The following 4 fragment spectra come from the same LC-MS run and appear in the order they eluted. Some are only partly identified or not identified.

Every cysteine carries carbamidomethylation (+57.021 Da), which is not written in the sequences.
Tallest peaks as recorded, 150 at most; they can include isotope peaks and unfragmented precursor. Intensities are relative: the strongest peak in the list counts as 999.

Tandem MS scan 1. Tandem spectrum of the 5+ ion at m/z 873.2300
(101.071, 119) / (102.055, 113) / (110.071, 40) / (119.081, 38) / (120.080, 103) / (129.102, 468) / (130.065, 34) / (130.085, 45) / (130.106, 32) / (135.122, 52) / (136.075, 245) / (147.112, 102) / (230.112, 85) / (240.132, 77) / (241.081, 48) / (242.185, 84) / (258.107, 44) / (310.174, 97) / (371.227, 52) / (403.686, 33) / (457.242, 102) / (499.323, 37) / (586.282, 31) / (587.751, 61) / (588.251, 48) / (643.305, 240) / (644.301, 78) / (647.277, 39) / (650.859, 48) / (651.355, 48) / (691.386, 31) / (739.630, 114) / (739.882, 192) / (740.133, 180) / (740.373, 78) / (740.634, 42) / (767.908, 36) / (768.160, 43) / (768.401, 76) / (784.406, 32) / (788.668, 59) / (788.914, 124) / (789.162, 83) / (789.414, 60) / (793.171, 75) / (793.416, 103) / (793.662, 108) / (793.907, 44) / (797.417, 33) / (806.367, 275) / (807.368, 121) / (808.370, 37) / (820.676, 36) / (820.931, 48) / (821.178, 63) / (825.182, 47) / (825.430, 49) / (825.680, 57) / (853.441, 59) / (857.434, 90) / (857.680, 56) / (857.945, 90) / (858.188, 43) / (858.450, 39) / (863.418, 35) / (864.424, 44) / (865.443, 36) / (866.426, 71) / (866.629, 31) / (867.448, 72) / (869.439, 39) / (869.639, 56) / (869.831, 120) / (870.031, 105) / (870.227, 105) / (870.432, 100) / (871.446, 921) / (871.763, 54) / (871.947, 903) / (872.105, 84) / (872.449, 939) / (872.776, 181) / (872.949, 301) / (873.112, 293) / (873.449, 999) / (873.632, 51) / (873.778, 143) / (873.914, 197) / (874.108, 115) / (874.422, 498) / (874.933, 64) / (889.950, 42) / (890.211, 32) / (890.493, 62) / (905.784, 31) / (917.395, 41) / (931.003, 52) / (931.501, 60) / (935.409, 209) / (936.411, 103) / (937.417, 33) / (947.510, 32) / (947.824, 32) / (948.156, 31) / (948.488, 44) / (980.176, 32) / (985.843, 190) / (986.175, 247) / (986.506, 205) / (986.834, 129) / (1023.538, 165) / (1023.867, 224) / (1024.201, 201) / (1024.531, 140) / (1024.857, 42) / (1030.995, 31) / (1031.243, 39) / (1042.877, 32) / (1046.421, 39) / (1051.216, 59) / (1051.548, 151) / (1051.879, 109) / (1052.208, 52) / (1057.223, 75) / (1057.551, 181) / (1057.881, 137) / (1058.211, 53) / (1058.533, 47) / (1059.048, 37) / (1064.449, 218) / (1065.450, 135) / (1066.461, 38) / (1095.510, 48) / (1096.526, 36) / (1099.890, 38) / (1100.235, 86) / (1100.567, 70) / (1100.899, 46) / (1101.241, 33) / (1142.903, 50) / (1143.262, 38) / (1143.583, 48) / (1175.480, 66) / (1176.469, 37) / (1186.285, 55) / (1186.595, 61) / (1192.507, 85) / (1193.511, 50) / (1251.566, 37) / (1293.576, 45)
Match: IKEKYIDQEELN[Deamidated]KTKPIWTRNPDDITQEEYGEFYK
Match confidence: outside chance, 30%
Other contenders: IKEKYIDQEELNKTKPIWTRN[Deamidated]PDDITQEEYGEFYK (outside chance, 25%); IKEKYIDQEELNKTKPIWTRNPDDITQEEYGEFYK selected as M+1 (outside chance, 20%); IKEKYIDQ[Deamidated]EELNKTKPIWTRNPDDITQEEYGEFYK (outside chance, 15%)
Annotated peaks (top candidate):
| m/z | ion |
|---|---|
| 147.112 | y1 |
| 310.174 | y2 |
| 457.242 | y3 |
| 586.282 | y4 |
| 643.305 | y5 |
| 806.367 | y6 |
| 403.686 | y6²⁺ |
| 935.409 | y7 |
| 1064.449 | y8 |
| 1192.507 | y9 |
| 647.277 | y10²⁺ |
| 242.185 | b2 |
| 371.227 | b3 |
| 499.323 | b4 |
| 890.493 | b7 |
| 867.448 | b14²⁺ |
| 947.824 | b23³⁺ |
| 1057.551 | b26³⁺ |
| 1100.235 | b27³⁺ |
| 129.102 | y1-H2O |
| 130.085 | y1-NH3 |
| 917.395 | y7-H2O |
| 1175.480 | y9-NH3 |
| 587.751 | y9-H2O²⁺ |
| 869.831 | precursor-NH3⁵⁺ |
| 101.071 | imm Q |
| 102.055 | imm E |
| 120.080 | imm F |
| 136.075 | imm Y |
| 130.106 | y1-H2O 13C |
| 588.251 | y9-H2O²⁺ 13C |
| 807.368 | y6 13C |
| 808.370 | y6 13C2 |
| 870.031 | precursor-NH3⁵⁺ 13C |
| 870.227 | precursor-NH3⁵⁺ 13C2 |
| 870.432 | precursor-NH3⁵⁺ 13C3 |
| 936.411 | y7 13C |
| 937.417 | y7 13C2 |
| 948.156 | b23³⁺ 13C |
| 948.488 | b23³⁺ 13C2 |
| 1057.881 | b26³⁺ 13C |
| 1058.211 | b26³⁺ 13C2 |
| 1065.450 | y8 13C |
| 1066.461 | y8 13C2 |
| 1100.567 | b27³⁺ 13C |
| 1100.899 | b27³⁺ 13C2 |
| 1101.241 | b27³⁺ 13C3 |
| 1193.511 | y9 13C |

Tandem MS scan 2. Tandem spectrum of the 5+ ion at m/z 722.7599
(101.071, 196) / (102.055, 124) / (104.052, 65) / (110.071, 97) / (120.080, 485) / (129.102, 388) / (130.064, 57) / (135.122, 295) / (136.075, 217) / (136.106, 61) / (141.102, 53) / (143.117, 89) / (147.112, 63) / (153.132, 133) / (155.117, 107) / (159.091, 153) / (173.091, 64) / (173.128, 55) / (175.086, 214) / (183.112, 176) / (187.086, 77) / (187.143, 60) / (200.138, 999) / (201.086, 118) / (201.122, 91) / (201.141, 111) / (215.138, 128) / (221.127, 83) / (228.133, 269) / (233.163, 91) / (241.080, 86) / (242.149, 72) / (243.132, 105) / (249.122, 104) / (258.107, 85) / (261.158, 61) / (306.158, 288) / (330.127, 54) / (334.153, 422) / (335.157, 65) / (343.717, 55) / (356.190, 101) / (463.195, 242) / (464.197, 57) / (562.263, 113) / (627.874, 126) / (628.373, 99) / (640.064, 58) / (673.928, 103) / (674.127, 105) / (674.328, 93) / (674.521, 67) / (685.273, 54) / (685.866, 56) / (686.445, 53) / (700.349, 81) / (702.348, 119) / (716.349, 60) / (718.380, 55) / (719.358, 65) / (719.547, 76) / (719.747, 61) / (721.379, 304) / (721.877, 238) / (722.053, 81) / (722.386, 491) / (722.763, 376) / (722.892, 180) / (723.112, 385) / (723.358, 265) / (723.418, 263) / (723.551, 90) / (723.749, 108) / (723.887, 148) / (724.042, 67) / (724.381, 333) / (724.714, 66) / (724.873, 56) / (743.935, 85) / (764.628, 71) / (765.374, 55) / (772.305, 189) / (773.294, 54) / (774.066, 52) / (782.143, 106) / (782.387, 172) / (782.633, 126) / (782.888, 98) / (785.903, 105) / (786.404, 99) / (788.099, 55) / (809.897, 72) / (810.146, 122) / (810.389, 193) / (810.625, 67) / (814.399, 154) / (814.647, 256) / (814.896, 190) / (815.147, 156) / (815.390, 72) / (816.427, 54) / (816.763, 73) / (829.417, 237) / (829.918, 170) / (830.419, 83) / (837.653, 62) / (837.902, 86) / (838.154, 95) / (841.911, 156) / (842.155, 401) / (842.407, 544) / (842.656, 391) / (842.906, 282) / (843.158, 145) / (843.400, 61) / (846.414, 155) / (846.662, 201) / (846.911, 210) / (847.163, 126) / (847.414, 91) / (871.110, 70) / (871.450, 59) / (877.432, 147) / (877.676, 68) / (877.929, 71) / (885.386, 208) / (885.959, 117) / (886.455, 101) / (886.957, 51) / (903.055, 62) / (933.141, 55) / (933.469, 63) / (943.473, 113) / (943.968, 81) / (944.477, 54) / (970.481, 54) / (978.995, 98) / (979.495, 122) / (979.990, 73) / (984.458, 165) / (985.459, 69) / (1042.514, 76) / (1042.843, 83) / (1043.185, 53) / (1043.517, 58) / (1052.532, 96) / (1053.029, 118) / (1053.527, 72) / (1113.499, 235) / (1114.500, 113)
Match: NLQEAEEWYKSKFADLSEAANRNNDALRQAK
Match confidence: probable, 90%
Annotated peaks:
| m/z | ion |
|---|---|
| 147.112 | y1 |
| 343.717 | y6²⁺ |
| 685.866 | y12²⁺ |
| 785.903 | y14²⁺ |
| 829.417 | y15²⁺ |
| 885.959 | y16²⁺ |
| 943.473 | y17²⁺ |
| 978.995 | y18²⁺ |
| 1052.532 | y19²⁺ |
| 816.427 | y22³⁺ |
| 1042.514 | y27³⁺ |
| 228.133 | b2 |
| 356.190 | b3 |
| 129.102 | y1-H2O |
| 201.122 | y2-NH3 |
| 970.481 | y18-NH3²⁺ |
| 200.138 | a2 |
| 719.358 | precursor-NH3⁵⁺ |
| 330.127 | internal EAE |
| 101.071 | imm Q |
| 102.055 | imm E |
| 120.080 | imm F |
| 136.075 | imm Y |
| 159.091 | imm W |
| 201.141 | a2 13C |
| 786.404 | y14²⁺ 13C |
| 816.763 | y22³⁺ 13C |
| 829.918 | y15²⁺ 13C |
| 830.419 | y15²⁺ 13C2 |
| 886.455 | y16²⁺ 13C |
| 886.957 | y16²⁺ 13C2 |
| 943.968 | y17²⁺ 13C |
| 944.477 | y17²⁺ 13C2 |
| 979.495 | y18²⁺ 13C |
| 979.990 | y18²⁺ 13C2 |
| 1042.843 | y27³⁺ 13C |
| 1043.185 | y27³⁺ 13C2 |
| 1043.517 | y27³⁺ 13C3 |
| 1053.029 | y19²⁺ 13C |
| 1053.527 | y19²⁺ 13C2 |

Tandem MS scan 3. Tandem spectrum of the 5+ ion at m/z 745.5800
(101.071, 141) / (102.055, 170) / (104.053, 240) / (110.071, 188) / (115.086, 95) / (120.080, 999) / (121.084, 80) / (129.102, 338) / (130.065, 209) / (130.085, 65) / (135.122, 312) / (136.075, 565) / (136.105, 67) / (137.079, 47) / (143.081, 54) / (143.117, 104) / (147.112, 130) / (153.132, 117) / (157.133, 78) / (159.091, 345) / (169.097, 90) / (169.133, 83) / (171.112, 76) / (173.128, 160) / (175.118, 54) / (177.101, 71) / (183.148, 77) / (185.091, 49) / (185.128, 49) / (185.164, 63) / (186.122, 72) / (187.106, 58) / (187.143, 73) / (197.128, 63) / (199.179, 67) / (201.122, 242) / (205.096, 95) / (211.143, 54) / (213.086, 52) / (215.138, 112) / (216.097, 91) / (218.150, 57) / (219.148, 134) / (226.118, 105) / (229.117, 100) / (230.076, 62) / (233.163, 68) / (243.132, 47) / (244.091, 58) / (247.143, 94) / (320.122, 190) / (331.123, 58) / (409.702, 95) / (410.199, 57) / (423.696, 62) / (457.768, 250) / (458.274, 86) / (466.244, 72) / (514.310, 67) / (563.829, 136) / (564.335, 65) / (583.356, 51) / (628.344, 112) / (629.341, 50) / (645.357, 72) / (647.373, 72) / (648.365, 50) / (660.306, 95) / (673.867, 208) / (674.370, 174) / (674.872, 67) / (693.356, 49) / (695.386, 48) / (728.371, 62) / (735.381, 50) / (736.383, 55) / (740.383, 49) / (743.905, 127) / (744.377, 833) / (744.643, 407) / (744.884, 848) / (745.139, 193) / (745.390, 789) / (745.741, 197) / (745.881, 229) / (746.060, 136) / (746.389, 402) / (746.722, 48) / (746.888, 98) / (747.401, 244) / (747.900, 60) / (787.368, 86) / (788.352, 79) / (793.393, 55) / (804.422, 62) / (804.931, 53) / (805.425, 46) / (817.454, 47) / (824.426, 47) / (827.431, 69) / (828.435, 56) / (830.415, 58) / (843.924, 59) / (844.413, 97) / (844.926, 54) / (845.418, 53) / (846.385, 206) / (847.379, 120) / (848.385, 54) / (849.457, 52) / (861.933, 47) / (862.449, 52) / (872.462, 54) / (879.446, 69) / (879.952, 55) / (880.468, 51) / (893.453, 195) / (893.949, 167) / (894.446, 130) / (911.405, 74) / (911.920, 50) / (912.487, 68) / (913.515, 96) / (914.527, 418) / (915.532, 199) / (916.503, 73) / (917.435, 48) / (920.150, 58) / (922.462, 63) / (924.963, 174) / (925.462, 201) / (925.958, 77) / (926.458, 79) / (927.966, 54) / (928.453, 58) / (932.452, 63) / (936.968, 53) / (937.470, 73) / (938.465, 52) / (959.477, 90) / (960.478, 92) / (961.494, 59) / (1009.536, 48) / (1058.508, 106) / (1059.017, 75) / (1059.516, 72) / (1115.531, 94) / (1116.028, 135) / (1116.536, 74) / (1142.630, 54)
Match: AAMRETWLSENQRLVSQDNFGFDLPAVEAATKK selected as M+1
Match confidence: probable, 90%
Annotated peaks:
| m/z | ion |
|---|---|
| 147.112 | y1 |
| 647.373 | y6 |
| 914.527 | y9 |
| 457.768 | y9²⁺ |
| 514.310 | y10²⁺ |
| 1142.630 | y11 |
| 645.357 | y12²⁺ |
| 673.867 | y13²⁺ |
| 804.422 | y15²⁺ |
| 861.933 | y16²⁺ |
| 143.081 | b2 |
| 660.306 | b6 |
| 846.385 | b7 |
| 423.696 | b7²⁺ |
| 959.477 | b8 |
| 787.368 | b13²⁺ |
| 843.924 | b14²⁺ |
| 893.453 | b15²⁺ |
| 936.968 | b16²⁺ |
| 1058.508 | b18²⁺ |
| 1115.531 | b19²⁺ |
| 129.102 | y1-H2O |
| 130.085 | y1-NH3 |
| 960.478 | y18-H2O²⁺ |
| 927.966 | b16-H2O²⁺ |
| 928.453 | b16-NH3²⁺ |
| 115.086 | a2 |
| 320.122 | internal GFD |
| 331.123 | internal SEN |
| 101.071 | imm Q |
| 102.055 | imm E |
| 104.053 | imm M |
| 120.080 | imm F |
| 159.091 | imm W |
| 121.084 | imm F 13C |
| 458.274 | y9²⁺ 13C |
| 674.370 | y13²⁺ 13C |
| 674.872 | y13²⁺ 13C2 |
| 893.949 | b15²⁺ 13C |
| 894.446 | b15²⁺ 13C2 |
| 915.532 | y9 13C |
| 937.470 | b16²⁺ 13C |
| 1059.017 | b18²⁺ 13C |
| 1059.516 | b18²⁺ 13C2 |
| 1116.028 | b19²⁺ 13C |
| 1116.536 | b19²⁺ 13C2 |

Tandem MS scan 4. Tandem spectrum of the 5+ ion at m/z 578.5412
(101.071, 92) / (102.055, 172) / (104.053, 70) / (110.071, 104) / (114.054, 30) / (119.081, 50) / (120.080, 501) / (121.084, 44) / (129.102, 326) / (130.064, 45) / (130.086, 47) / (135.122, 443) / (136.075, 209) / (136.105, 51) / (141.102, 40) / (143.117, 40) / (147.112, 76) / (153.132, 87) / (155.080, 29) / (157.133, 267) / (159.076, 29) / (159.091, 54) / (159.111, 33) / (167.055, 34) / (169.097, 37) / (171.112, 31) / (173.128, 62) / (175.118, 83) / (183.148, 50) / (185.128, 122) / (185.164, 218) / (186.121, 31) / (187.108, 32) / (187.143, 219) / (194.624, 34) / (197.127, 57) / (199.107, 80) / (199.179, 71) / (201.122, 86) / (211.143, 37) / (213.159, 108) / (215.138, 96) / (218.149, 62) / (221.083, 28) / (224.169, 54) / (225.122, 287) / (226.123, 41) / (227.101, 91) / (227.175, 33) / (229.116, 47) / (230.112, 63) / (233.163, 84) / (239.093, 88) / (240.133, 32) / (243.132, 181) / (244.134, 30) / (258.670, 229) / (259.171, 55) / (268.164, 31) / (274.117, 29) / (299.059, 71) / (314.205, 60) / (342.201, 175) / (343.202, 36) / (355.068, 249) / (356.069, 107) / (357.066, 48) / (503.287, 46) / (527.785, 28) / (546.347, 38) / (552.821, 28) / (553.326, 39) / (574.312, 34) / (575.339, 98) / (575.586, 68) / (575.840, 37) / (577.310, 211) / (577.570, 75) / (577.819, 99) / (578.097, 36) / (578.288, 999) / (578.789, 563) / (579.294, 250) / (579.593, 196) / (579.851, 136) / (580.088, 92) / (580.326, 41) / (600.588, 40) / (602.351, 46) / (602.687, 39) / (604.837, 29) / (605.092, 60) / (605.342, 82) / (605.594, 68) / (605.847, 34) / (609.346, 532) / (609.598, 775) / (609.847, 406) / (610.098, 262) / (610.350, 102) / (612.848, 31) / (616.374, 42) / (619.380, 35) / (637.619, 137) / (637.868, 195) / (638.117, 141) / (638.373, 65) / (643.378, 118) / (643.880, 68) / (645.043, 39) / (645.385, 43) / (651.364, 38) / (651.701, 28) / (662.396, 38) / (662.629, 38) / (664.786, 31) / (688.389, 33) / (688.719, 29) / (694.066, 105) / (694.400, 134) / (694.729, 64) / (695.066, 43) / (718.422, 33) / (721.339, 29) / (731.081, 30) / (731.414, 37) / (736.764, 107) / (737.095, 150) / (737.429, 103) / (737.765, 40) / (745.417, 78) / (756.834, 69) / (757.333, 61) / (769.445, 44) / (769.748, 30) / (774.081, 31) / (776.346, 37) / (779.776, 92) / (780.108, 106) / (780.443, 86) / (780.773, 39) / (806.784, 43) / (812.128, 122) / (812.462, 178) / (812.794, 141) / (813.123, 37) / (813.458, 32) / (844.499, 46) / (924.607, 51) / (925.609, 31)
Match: [Acetyl]-SLVIPEKFQHILRVLNTNIDGRRK
Match confidence: probable, 90%
Annotated peaks:
| m/z | ion |
|---|---|
| 147.112 | y1 |
| 258.670 | y4²⁺ |
| 602.351 | y15³⁺ |
| 645.043 | y16³⁺ |
| 694.066 | y17³⁺ |
| 736.764 | y18³⁺ |
| 779.776 | y19³⁺ |
| 812.128 | y20³⁺ |
| 243.132 | b2 |
| 342.201 | b3 |
| 129.102 | y1-H2O |
| 130.086 | y1-NH3 |
| 769.445 | y13-NH3²⁺ |
| 225.122 | b2-H2O |
| 102.055 | a1 |
| 215.138 | a2 |
| 314.205 | a3 |
| 101.071 | imm Q |
| 110.071 | imm H |
| 120.080 | imm F |
| 121.084 | imm F 13C |
| 226.123 | b2-H2O 13C |
| 244.134 | b2 13C |
| 259.171 | y4²⁺ 13C |
| 343.202 | b3 13C |
| 602.687 | y15³⁺ 13C |
| 694.400 | y17³⁺ 13C |
| 694.729 | y17³⁺ 13C2 |
| 695.066 | y17³⁺ 13C3 |
| 737.095 | y18³⁺ 13C |
| 737.429 | y18³⁺ 13C2 |
| 737.765 | y18³⁺ 13C3 |
| 780.108 | y19³⁺ 13C |
| 780.443 | y19³⁺ 13C2 |
| 780.773 | y19³⁺ 13C3 |
| 812.462 | y20³⁺ 13C |
| 812.794 | y20³⁺ 13C2 |
| 813.123 | y20³⁺ 13C3 |

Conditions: Sample origin: Homo sapiens. Proteomic profiling of the brain-metastatic breast cancer cell line 231-BR, looking for biomarkers and therapeutic targets of brain metastasis. The runs appear to be fractions or samples (S1-S4) with replicate injections. Proteolytic enzyme: trypsin. The peptide ions were fragmented by HCD.